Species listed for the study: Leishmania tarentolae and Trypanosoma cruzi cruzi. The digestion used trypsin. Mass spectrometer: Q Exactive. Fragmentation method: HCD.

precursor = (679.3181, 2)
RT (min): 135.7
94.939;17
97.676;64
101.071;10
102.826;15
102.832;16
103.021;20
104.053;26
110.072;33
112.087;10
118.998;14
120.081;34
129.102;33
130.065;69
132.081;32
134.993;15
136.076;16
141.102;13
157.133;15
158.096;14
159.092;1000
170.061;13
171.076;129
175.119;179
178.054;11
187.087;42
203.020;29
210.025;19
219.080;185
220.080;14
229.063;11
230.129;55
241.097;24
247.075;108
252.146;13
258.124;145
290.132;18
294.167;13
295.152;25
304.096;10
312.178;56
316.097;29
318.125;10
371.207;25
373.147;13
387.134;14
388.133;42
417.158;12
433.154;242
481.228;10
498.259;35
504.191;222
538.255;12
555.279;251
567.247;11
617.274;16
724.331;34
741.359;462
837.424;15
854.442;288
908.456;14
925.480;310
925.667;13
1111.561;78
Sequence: DMWAIWGWHR
Estimated confidence: 50%
Lower-ranked matches: DMWALWGWHR, 50%
Leucine and isoleucine cannot be told apart here.
Precursor neutral mass: 1356.622 Da
What each peak is under the best match: 159.092 (immonium W), 741.359 (y5), 925.480 (y7), 854.442 (y6), 555.279 (y4), 433.154 (b3), 504.191 (b4), 219.080 (a2), 175.119 (y1), 258.124 (int(WA)), 247.075 (b2), 1111.561 (y8), 312.178 (y2), 230.129 (int(WA-CO)), 498.259 (y3), 724.331 (y5-NH3), 110.072 (immonium H), 104.053 (immonium M), 371.207 (int(WAI)), 295.152 (y2-NH3), 290.132 (int(MW-CO)), 617.274 (b5), 837.424 (y6-NH3), 908.456 (y7-NH3), 294.167 (y2-H2O), 538.255 (y4-NH3), 567.247 (int(WGWH)), 229.063 (b2-H2O), 112.087 (immonium R-NH3), 318.125 (int(MW)), 481.228 (y3-NH3)